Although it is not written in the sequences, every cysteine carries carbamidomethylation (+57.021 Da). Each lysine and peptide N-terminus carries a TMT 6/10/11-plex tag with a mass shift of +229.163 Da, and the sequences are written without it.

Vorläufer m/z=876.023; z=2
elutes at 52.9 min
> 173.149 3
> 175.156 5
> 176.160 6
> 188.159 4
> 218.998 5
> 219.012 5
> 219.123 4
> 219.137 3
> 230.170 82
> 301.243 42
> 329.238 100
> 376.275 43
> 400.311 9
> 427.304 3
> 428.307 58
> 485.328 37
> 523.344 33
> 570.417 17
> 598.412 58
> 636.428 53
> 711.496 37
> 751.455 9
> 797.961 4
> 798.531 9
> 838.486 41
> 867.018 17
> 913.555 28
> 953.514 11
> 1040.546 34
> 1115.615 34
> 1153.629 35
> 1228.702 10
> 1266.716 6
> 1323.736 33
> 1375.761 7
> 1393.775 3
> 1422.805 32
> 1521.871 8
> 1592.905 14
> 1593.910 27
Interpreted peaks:
tag ion: 230.170
a1: 301.243
b1: 329.238
y1: 376.275
a2: 400.311
b2: 428.307
b3: 485.328
y2: 523.344
a4: 570.417
b4: 598.412
y3: 636.428
b5: 711.496
y4: 751.455
b6: 798.531
y5: 838.486
p-H2O++: 867.018
b7: 913.555
y6: 953.514
y7: 1040.546
b9: 1115.615
y8: 1153.629
b10: 1228.702
y9: 1266.716
y10: 1323.736
b11: 1375.761
y11: 1422.805
Top hit: VVGIISDSDIFK
How sure: 0.99
PTMs: only the fixed ones | Chemical formula: C75[13C]8H137N15[15N]2O23 | Calculated mass: 1750.0282 Da | Cleavages seen: 11 of 11 | From protein: CBS domain-containing protein (DQK91_10005, A0A6P1ZHV5) | Location: 119-130 | Measured neutral mass: 1750.031 Da

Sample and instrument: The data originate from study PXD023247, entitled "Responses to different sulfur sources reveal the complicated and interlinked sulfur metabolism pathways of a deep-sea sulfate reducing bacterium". Material from Oceanidesulfovibrio marinus was analysed. Sample details: run type: fraction series; strain: CS1; material: cells. Peptides were generated by digestion with trypsin. Recorded with HCD fragmentation (instrument: Q Exactive Plus).